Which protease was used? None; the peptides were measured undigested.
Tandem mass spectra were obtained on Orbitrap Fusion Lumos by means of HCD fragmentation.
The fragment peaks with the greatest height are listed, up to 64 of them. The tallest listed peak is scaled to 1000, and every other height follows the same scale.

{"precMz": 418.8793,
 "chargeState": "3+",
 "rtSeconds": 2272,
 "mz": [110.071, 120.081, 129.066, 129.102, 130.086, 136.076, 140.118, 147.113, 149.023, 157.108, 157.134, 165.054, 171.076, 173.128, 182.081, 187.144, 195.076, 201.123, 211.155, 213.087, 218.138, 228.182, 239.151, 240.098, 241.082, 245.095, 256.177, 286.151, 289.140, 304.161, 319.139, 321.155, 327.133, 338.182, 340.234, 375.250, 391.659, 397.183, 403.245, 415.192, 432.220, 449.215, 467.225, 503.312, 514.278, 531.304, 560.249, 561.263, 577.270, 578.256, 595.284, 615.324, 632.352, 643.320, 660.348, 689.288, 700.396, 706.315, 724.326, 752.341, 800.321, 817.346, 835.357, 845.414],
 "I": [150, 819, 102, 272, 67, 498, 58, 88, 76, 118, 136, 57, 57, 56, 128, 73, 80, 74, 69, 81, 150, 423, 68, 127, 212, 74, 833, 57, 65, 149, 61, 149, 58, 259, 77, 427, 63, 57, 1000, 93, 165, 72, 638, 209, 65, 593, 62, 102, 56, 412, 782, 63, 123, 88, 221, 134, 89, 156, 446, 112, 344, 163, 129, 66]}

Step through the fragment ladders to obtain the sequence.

The precursor has m/z 418.8793 and charge 3+, which gives a neutral mass of 1253.616 Da.

y series (read from the C-terminus; start 19.018, water plus a proton):
y1 182.081: +163.063 = Y
y2 338.182: +156.101 = R
y3 467.225: +129.043 = E
y4 595.284: +128.059 = Q
y5 724.326: +129.042 = E
What remains between the final y ion and the whole peptide (MH+)? 530.30 = a gap, not read here

Start at 1.007 (a proton) and follow the b series from the N-terminus:
b2 256.177: +255.170 = a gap (could be R + V, in either order)
b3 403.245: +147.068 = F
b4 531.304: +128.059 = Q
b5 660.348: +129.044 = E

Result: {255.170}FQEQERY, incomplete where a mass is shown.

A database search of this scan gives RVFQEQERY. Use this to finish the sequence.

RV accounts for the 255.170 gap (calc. 255.170).
Its calculated mass is 1253.615 Da, and the precursor gives 1253.616.

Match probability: 99%
Fragment assignments: b2-NH3++ at 120.081; immonium Y at 136.076; y1 at 182.081; a2 at 228.182; b2-NH3 at 239.151; b2 at 256.177; int ER at 286.151; y4-H2O++ at 289.140; y2-NH3 at 321.155; y2 at 338.182; a3 at 375.250; b3 at 403.245; y3-H2O at 449.215; y3 at 467.225; a4 at 503.312; b4-NH3 at 514.278; b4 at 531.304; y4-H2O at 577.270; y4-NH3 at 578.256; y4 at 595.284; a5 at 632.352; b5-NH3 at 643.320; b5 at 660.348; y5-H2O at 706.315; y5 at 724.326; y6-NH3 at 835.357